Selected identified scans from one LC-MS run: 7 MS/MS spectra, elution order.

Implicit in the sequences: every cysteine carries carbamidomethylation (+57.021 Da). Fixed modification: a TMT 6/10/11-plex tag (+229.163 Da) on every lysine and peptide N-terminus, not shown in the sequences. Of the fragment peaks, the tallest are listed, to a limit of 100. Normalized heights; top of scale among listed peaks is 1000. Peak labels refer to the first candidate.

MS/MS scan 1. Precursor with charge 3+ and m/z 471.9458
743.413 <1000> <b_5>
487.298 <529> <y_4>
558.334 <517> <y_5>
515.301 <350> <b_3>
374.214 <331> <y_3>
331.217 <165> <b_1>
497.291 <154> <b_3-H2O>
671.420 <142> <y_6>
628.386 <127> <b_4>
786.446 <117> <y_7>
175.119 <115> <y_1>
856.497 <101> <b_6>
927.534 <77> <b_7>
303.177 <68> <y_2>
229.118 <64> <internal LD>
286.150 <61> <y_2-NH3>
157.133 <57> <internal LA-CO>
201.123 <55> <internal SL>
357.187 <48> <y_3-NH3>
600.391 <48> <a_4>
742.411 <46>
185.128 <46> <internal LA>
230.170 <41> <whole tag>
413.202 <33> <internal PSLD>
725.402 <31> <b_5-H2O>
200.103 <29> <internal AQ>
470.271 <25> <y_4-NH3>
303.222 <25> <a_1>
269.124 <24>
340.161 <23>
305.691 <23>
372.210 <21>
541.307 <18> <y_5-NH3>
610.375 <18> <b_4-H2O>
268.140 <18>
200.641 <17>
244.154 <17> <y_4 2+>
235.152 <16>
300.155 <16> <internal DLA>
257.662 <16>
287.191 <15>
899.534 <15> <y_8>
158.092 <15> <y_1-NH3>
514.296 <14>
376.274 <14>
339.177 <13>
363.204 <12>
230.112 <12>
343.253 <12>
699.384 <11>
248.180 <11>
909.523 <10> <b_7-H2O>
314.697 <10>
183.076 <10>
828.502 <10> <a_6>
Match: TPSLDLALAQR
Conf.: almost certain, 99%
Also possible: none found
Calculated monoisotopic mass: 1412.8190 Da | Protein: Small ribosomal subunit protein mS29 (CTHT_0057250, G0SCH5)

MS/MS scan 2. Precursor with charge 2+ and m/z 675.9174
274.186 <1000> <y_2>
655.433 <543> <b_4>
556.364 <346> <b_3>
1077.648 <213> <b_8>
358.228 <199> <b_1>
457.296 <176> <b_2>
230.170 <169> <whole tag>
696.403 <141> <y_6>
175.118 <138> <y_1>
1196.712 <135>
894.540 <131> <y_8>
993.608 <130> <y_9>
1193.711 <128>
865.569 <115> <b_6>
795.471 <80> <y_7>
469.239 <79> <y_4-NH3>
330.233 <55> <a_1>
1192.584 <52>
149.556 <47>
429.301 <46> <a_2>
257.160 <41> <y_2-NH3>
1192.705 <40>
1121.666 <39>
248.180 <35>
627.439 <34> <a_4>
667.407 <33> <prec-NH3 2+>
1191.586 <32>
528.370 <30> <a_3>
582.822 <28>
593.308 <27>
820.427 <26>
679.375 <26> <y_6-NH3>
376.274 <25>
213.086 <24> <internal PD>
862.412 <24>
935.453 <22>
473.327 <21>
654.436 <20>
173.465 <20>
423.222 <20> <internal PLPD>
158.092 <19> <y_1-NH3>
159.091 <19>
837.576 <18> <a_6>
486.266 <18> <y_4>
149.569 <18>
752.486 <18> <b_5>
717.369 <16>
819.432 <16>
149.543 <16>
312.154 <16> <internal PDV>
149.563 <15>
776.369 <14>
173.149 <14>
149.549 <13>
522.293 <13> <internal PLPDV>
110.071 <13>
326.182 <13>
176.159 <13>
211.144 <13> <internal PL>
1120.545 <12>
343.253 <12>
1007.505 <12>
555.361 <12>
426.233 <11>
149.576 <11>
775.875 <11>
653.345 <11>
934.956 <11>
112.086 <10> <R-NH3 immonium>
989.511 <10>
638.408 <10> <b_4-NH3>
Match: QVVVPLPDVR
Conf.: almost certain, 99%
Also possible: none found
Calculated monoisotopic mass: 1349.8234 Da | Protein: AAA+ ATPase domain-containing protein (CTHT_0001590, G0RZ38)

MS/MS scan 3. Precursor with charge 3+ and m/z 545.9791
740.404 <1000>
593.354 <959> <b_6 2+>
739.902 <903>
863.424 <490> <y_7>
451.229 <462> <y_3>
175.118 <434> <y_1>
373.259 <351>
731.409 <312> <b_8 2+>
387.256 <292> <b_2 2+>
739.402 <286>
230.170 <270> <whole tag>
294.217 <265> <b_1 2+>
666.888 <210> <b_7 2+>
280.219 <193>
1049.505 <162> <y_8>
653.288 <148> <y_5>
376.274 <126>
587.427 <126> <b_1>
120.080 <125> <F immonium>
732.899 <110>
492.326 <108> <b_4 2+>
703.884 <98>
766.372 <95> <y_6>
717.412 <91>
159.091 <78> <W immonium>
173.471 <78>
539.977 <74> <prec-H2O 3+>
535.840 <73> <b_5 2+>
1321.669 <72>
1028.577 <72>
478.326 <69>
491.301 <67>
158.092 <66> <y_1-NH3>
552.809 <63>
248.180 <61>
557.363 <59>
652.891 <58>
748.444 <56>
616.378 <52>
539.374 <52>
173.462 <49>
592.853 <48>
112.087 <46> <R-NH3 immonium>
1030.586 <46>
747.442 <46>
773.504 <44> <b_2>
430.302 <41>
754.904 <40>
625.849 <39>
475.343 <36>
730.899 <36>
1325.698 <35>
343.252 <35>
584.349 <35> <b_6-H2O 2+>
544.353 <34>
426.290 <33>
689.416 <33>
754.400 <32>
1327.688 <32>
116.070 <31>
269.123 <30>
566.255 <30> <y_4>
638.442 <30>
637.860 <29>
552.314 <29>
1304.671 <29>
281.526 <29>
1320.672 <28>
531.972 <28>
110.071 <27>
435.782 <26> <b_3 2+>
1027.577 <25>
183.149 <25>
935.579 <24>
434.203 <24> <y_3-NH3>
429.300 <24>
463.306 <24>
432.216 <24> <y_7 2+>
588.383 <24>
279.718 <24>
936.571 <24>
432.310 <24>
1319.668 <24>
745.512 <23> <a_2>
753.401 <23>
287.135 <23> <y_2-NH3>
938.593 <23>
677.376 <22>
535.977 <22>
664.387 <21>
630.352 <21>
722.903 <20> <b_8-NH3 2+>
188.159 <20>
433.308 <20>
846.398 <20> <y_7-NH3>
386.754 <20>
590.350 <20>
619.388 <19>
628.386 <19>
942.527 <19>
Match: KWPLSDFER
Conf.: almost certain, 99%
Also possible: none found
Calculated monoisotopic mass: 1634.9186 Da | Protein: Acetolactate synthase (CTHT_0031330, G0S4K5)

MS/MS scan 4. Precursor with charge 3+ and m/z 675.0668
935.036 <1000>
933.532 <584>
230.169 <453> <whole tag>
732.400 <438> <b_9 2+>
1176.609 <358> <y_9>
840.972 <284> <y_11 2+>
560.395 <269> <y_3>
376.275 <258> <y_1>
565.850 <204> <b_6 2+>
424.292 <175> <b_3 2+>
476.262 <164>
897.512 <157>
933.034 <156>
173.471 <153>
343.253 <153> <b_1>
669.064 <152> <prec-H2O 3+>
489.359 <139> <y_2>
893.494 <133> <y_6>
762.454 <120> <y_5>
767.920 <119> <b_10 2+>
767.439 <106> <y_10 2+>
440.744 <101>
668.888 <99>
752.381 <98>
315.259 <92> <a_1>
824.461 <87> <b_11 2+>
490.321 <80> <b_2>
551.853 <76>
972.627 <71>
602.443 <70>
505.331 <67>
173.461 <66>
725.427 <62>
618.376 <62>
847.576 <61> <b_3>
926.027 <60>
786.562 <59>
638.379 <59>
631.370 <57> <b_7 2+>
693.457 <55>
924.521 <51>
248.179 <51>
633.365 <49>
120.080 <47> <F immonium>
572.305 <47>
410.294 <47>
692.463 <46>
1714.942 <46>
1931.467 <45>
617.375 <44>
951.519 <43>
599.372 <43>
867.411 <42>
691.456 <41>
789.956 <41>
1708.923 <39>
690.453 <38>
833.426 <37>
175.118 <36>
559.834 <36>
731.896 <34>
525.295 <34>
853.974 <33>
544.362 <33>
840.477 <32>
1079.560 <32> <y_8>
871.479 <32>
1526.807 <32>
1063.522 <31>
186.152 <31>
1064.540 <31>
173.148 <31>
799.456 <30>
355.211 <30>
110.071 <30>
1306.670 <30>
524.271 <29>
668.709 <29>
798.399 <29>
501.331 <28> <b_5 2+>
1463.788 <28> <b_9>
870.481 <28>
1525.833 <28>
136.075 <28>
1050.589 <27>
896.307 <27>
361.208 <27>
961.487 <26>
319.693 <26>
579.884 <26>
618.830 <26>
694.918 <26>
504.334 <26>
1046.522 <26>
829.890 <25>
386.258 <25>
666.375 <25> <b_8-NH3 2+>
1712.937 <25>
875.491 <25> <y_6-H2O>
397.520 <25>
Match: IFKPGEMSDALK
Conf.: almost certain, 99%
Also possible: none found
Calculated monoisotopic mass: 2022.1792 Da | Protein: PSP proline-rich domain-containing protein (CTHT_0006280, G0RYD3)

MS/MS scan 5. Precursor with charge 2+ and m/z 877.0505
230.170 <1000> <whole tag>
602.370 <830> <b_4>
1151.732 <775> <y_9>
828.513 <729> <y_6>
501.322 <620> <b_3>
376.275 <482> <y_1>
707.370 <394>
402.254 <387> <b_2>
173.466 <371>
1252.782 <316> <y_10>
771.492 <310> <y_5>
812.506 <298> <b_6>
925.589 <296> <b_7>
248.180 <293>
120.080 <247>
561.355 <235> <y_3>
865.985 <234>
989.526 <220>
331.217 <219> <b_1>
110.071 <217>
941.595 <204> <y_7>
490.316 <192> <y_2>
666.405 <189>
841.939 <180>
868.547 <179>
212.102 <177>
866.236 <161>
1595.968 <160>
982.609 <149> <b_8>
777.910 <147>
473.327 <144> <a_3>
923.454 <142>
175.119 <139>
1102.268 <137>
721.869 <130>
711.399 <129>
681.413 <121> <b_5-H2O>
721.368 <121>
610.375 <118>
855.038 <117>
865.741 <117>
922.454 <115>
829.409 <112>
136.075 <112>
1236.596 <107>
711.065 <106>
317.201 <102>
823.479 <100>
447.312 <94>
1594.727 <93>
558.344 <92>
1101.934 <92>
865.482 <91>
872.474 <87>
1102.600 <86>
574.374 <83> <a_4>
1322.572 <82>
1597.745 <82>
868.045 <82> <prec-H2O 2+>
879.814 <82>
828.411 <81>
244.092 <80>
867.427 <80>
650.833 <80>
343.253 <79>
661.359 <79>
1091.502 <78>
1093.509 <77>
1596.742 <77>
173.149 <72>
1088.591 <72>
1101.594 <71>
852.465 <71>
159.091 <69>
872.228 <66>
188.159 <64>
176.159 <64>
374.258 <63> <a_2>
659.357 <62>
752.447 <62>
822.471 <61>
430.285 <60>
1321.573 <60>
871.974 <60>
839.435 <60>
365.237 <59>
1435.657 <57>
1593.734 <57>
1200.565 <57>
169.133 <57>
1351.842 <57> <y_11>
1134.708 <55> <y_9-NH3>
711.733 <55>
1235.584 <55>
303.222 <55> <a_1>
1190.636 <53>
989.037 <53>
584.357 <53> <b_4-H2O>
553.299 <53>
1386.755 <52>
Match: TAVTPLLGPLANK
Conf.: almost certain, 99%
Also possible: none found
Calculated monoisotopic mass: 1752.0915 Da | Protein: Putative mRNA transport regulator (Mtr10) protein (CTHT_0038270, G0S8J1)

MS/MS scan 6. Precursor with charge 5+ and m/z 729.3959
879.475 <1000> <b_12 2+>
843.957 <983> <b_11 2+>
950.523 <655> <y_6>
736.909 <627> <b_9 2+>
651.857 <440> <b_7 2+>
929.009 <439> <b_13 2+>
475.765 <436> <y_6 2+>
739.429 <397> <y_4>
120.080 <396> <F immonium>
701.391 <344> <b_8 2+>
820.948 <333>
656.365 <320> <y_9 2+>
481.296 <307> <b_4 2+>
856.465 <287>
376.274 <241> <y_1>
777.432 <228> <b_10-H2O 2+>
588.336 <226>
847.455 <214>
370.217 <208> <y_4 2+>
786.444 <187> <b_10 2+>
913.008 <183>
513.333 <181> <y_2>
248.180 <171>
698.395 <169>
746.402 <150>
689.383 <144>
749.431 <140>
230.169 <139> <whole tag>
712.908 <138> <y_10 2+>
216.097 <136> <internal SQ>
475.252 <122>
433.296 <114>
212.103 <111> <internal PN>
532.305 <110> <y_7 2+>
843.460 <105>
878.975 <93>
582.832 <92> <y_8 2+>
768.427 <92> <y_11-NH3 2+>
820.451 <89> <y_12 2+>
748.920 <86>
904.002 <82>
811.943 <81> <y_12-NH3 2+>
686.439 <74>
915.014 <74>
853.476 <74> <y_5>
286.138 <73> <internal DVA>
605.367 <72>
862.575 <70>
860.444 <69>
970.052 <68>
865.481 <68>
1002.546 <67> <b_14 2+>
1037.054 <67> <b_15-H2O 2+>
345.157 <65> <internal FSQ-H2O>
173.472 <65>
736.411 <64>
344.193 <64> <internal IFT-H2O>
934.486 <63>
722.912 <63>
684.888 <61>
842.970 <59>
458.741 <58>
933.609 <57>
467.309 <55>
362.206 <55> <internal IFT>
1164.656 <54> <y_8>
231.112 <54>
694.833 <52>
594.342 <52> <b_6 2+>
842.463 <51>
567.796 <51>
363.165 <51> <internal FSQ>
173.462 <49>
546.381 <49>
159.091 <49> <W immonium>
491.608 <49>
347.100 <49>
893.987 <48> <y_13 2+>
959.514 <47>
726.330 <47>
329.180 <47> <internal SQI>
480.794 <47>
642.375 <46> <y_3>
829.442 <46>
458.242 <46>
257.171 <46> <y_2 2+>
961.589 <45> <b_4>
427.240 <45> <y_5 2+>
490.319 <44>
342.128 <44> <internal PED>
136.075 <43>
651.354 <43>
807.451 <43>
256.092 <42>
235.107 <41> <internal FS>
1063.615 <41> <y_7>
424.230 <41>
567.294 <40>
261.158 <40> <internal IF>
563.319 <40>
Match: STWKPEDVAVDAVFSQIFTLPNPEHK
Conf.: highly likely, 90%
Also possible: none found
Calculated monoisotopic mass: 3641.9702 Da | Protein: Putative cap-binding protein (CTHT_0061970, G0SE05)

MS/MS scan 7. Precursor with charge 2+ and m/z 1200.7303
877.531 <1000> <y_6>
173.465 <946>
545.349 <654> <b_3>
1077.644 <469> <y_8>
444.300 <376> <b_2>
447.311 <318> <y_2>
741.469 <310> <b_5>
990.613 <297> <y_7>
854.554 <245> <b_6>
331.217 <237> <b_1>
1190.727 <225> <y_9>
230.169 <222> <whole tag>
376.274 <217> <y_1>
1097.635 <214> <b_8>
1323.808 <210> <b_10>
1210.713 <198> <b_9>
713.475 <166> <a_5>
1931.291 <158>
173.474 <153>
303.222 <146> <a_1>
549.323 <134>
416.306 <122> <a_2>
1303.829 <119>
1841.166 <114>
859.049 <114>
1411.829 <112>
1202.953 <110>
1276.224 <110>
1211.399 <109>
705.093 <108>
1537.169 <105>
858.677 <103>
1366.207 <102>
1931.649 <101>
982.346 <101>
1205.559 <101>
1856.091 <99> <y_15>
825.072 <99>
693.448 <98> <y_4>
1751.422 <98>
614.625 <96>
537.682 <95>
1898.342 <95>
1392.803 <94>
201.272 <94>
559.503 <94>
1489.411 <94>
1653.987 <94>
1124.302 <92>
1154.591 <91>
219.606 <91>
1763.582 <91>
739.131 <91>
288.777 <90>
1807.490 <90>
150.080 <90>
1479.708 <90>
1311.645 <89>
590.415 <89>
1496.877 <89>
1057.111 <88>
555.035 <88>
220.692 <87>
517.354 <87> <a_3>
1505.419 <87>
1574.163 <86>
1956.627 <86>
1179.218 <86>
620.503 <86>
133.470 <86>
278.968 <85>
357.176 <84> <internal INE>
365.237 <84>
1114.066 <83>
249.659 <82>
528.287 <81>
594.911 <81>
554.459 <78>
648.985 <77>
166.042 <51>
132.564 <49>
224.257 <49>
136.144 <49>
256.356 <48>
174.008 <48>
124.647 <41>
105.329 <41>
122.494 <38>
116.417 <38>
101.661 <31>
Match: TITPVINELLSLPSFVAK
Conf.: almost certain, 99%
Also possible: none found
Calculated monoisotopic mass: 2399.4445 Da | Protein: nicotinamidase (CTHT_0055280, G0SBY9)

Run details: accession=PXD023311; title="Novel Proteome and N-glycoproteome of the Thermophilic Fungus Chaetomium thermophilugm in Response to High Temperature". The sample originates from Thermochaetoides thermophila. Experimental condition: strain: CGMCC 3.17990; material: mycelium; medium: CCM medium; time: 3 days growth; temperature: 30, 50 and 55 °C mixed in one TMT set; fraction: 14. Enzyme: trypsin. MS2 spectra: HCD, acquired on Q Exactive Plus.